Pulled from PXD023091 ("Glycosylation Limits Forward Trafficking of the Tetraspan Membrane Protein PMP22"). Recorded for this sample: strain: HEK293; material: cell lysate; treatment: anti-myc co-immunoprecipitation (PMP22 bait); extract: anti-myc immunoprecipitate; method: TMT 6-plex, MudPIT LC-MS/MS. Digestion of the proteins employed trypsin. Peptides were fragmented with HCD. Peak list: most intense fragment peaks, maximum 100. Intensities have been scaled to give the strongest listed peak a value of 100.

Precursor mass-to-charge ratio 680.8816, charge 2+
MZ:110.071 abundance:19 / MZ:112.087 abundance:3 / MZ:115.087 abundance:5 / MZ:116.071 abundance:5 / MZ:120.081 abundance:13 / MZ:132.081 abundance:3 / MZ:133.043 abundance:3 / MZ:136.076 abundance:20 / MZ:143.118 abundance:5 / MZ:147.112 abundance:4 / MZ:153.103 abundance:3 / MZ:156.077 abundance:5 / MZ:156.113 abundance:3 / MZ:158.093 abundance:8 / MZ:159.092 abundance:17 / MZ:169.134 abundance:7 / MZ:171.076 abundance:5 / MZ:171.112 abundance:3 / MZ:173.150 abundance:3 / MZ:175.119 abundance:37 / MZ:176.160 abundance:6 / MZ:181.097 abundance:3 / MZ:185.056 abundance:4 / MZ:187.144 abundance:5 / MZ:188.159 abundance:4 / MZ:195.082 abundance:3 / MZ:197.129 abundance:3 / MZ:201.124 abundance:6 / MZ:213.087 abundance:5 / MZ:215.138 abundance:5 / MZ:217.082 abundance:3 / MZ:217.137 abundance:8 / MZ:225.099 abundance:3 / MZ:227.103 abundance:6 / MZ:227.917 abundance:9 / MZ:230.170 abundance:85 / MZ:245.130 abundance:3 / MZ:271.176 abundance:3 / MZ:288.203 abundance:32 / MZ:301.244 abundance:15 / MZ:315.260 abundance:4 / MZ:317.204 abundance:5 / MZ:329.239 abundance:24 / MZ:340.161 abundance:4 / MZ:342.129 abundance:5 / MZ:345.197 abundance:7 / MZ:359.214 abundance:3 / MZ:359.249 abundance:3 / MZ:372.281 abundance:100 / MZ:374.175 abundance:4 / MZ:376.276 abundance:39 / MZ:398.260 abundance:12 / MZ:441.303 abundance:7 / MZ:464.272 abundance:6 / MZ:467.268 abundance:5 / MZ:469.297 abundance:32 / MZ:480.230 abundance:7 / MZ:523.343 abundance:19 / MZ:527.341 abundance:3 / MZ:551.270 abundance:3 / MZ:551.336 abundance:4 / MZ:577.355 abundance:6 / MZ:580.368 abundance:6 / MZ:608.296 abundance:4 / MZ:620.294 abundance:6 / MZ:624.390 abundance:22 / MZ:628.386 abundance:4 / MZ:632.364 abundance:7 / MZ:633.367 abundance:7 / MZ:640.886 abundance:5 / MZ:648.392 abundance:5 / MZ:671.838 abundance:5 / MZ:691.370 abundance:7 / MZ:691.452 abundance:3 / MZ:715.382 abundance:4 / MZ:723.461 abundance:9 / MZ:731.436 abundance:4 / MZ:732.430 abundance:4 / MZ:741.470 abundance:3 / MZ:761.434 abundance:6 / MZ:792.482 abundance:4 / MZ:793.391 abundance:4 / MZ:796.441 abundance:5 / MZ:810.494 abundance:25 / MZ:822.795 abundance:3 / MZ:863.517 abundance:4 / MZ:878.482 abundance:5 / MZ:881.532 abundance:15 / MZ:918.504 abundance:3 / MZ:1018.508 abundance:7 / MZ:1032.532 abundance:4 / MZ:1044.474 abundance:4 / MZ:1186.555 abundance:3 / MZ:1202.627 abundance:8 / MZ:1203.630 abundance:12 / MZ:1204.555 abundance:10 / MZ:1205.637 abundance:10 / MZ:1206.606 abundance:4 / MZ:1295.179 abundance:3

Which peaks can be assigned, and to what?
y1 +K[TMT6plex] (376.276), y2 +F (523.343), y3 +T (624.390), y4 +V (723.461), y5 +S (810.494), y6 +A (881.532), y7 +C[Trioxidation] (1032.532), b1 +[TMT6plex]-V (329.239), b2 +C[Trioxidation] (480.230), b3 +A (551.270), y1-NH3 (359.249), y5-H2O (792.482), y6-H2O (863.517), b4-H2O (620.294), a1 (301.244), imm F (120.081), intact tag (230.170)

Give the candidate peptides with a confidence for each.
[TMT6plex]-VC[Trioxidation]ASVTFK[TMT6plex]
Assignment confidence: 0.90

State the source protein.
Exportin-2 (CSE1L, P55060), residues 60 to 67.

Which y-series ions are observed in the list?
y1, y2, y3, y4, y5, y6 and y7.